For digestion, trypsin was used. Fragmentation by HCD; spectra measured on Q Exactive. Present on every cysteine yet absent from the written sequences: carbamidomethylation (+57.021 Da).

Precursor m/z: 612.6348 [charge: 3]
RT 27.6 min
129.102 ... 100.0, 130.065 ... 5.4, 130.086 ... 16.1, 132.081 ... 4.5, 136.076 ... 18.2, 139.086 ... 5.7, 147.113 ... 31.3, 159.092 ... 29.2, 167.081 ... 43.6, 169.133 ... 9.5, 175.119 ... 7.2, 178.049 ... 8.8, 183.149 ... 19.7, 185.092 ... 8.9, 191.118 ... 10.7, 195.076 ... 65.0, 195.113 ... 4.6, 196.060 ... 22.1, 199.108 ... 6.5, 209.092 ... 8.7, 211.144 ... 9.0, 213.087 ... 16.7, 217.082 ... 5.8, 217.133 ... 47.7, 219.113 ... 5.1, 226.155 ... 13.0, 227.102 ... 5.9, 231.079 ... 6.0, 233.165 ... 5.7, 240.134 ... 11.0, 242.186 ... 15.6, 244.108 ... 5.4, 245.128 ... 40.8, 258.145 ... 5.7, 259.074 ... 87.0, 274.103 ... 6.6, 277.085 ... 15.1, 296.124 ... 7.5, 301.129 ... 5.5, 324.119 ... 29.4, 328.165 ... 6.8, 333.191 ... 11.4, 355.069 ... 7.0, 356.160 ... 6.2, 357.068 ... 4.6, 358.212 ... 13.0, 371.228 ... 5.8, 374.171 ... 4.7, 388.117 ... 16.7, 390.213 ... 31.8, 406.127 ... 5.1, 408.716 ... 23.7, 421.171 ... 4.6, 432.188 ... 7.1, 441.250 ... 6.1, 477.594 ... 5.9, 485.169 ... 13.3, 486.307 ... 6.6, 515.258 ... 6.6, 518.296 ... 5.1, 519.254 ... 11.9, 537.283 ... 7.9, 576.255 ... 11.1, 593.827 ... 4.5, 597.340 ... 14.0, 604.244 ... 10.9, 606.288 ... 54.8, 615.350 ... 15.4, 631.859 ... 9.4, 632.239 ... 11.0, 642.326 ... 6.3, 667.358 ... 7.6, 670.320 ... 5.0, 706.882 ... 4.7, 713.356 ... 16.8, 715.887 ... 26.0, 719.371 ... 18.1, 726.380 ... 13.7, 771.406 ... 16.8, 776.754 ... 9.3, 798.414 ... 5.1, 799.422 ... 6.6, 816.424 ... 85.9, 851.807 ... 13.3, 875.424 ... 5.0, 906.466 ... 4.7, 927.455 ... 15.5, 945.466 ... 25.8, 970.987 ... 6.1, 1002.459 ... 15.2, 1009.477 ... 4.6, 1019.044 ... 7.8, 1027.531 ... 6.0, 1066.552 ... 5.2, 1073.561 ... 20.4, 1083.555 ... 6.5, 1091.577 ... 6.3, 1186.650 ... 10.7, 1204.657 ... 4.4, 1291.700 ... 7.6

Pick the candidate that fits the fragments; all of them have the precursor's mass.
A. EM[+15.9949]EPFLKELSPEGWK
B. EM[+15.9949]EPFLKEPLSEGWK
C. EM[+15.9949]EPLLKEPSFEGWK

Answer: B, EM[+15.9949]EPFLKEPLSEGWK. b and y ions matched in the spectrum: 15 for A, 17 for B and 9 for C.

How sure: confident, 99%
Identified fragments:
129.10 → y1-18
130.09 → y1-17
147.11 → y1
159.09 → Imm-W
183.15 → internal-PL-28
199.11 → internal-EP-28
209.09 → internal-EP-18
211.14 → internal-PL
213.09 → b2-64
217.08 → internal-SE
217.13 → internal-PF-28
227.10 → internal-EP
240.13 → internal-KE-18
242.19 → internal-LK
244.11 → internal-GW
245.13 → internal-PF
258.15 → internal-KE
259.07 → b2-18
274.10 → internal-SEG
277.09 → b2
333.19 → y2
356.16 → internal-EPF-18
358.21 → internal-PFL
371.23 → internal-LKE
374.17 → internal-EPF
388.12 → b3-18
390.21 → y3
406.13 → b3
408.72 → y7^2
477.59 → y12^3
485.17 → b4-18
486.31 → internal-PFLK
518.30 → internal-FLKE
519.25 → y4
537.28 → y9^2
593.83 → y10^2
606.29 → y5
615.35 → internal-PFLKE
632.24 → b5-18
667.36 → y11^2
670.32 → internal-PLSEGW
706.88 → y12-18^2
715.89 → y12^2
719.37 → y6
771.41 → y13-18^2
798.41 → y7-18
816.42 → y7
927.46 → y8-18
945.47 → y8
1002.46 → b8-18
1073.56 → y9
1186.65 → y10